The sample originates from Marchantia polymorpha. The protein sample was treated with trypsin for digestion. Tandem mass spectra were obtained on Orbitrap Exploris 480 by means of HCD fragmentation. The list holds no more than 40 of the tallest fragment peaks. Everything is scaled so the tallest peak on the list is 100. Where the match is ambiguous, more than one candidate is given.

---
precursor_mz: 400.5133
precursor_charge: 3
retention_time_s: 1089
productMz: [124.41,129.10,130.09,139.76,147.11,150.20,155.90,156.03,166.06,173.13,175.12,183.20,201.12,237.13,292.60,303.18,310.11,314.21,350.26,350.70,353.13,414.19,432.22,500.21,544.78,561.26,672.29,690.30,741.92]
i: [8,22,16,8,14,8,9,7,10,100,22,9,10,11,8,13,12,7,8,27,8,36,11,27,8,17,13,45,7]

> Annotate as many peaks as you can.
y1 +R: 175.12
y2 +Q: 303.18
y3 +E: 432.22
y4 +E: 561.26
y5 +E: 690.30
y6++ +H: 414.19
y8++ +DG: 500.21
b2 +SL: 201.12
y5-H2O: 672.29
a2: 173.13
DGH internal: 310.11

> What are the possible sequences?
SLDGHEEEQR (0.99)

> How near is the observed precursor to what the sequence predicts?
The calculated m/z equals 400.5144; accordingly, the error equals -2.8 ppm.